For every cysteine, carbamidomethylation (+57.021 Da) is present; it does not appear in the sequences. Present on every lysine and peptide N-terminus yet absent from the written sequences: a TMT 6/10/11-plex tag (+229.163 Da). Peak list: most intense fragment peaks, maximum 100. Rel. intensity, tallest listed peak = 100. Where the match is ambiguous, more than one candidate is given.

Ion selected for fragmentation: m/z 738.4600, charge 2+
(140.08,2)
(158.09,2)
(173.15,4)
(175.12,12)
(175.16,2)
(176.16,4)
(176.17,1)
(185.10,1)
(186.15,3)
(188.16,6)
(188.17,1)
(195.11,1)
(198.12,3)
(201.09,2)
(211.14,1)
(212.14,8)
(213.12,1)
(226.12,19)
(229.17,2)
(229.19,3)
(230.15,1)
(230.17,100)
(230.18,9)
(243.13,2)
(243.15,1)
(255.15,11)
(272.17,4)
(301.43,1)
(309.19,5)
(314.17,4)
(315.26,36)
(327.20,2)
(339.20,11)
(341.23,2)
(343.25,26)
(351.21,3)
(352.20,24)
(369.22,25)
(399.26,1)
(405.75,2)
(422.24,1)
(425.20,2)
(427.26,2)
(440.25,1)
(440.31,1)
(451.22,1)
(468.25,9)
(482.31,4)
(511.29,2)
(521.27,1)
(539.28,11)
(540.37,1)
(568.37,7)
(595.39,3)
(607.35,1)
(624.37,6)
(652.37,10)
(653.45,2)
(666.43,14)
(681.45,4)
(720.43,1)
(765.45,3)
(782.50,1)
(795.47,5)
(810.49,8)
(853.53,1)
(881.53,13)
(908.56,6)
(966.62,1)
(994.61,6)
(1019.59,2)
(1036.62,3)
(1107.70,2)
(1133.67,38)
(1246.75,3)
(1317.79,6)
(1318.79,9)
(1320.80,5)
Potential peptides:
#1 LPQLEALLPPR - confident
Modifications: only the fixed ones
Formula: C66[13C]4H119N16[15N]O17
Theoretical neutral mass: 1474.9074 Da
Precursor mass error: -1.3 ppm
Matched intensity: 80%
Bond coverage: 10 of 10
Organism: Mus musculus
Residues whose order the peaks leave open: none
Peak assignments: 230.17 = cleaved tag | 1133.67 = y(10)+ | 315.26 = a(1)+ | 343.25 = b(1)+ | 369.22 = y(3)+ | 352.20 = y(3)-NH3+ | 226.12 = internal-PQ | 666.43 = y(6)+ | 881.53 = b(6)+ | 175.12 = y(1)+ | 539.28 = internal-PQLEA | 255.15 = y(2)-NH3+ | 339.20 = internal-PQL | 652.37 = internal-PQLEAL | 468.25 = internal-PQLE | 810.49 = b(5)+ | 568.37 = b(3)+ | 994.61 = b(7)+ | 908.56 = y(8)+ | 795.47 = y(7)+ | 482.31 = y(4)+ | 314.17 = internal-LEA | 681.45 = b(4)+ | 272.17 = y(2)+ | 198.12 = internal-PQ-CO | 595.39 = y(5)+ | 351.21 = y(3)-H2O+ | 1036.62 = y(9)+ | 427.26 = internal-LEAL | 158.09 = y(1)-NH3+ | 243.13 = internal-LE | 1019.59 = y(9)-NH3+ | 1107.70 = b(8)+ | 201.09 = internal-EA | 653.45 = a(4)+ | 853.53 = a(6)+ | 195.11 = internal-PP | 966.62 = a(7)+ | 540.37 = a(3)+ | 440.31 = b(2)+ | 211.14 = internal-LP | 782.50 = a(5)+

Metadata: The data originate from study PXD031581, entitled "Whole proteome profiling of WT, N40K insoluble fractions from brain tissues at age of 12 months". organism=Mus musculus. Hippocampus extracted with RIPA; insoluble pellet in 8 M urea/2% SDS, in-gel digestion, TMT labeling, basic pH RP-HPLC into 80 fractions, 2.5 h C18 nanoLC gradient, Q Exactive HF data-dependent MS/MS. Sample details: run type: fraction series; material: hippocampus; time: 12 months of age; extract: RIPA-insoluble fraction (8 M urea, 2% SDS); tmt mix: wild type and N40K transgenic; fraction: 34. Digestion was done with trypsin. Recorded with HCD fragmentation (instrument: Q Exactive HF).